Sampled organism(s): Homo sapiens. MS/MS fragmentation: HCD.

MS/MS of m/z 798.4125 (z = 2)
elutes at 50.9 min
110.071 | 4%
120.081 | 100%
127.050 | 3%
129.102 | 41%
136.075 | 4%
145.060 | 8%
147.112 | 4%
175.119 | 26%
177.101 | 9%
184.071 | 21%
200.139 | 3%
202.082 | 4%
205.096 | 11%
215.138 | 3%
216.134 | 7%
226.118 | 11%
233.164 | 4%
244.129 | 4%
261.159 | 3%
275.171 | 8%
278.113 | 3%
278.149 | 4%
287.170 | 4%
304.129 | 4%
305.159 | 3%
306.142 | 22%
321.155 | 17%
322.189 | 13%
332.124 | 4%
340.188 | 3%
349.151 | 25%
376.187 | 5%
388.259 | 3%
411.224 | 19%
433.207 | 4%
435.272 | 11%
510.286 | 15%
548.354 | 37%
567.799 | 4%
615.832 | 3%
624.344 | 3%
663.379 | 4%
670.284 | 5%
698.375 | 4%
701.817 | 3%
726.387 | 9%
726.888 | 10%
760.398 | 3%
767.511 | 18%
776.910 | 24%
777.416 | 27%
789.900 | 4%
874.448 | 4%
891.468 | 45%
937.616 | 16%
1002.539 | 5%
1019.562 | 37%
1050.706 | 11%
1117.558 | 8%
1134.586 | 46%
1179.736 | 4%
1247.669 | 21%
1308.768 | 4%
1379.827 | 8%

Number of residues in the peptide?
Residues: 13.

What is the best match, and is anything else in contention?
(carb)-TGFLDKNNDLLFR (confident)

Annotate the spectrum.
imm F (120.081), b1 (145.060), y1 (175.119), GF-CO internal (177.101), b2-H2O (184.071), b2 (202.082), GF internal (205.096), DK-CO internal (216.134), FL-CO internal (233.164), DK internal (244.129), FL internal (261.159), y2-NH3 (305.159), a3 (321.155), y2 (322.189), b3 (349.151), FLD internal (376.187), GFLD internal (433.207), y3 (435.272), y8^2 (510.286), y4 (548.354), y9^2 (567.799), y10-NH3^2 (615.832), y10^2 (624.344), y5 (663.379), y12^2 (726.387), y12^2 isotope (726.888), y6-NH3 (760.398), y6 (777.416), prec-NH3^2 (789.900), y7-NH3 (874.448), y7 (891.468), y8-NH3 (1002.539), y8 (1019.562), y9-NH3 (1117.558), y9 (1134.586), y10 (1247.669)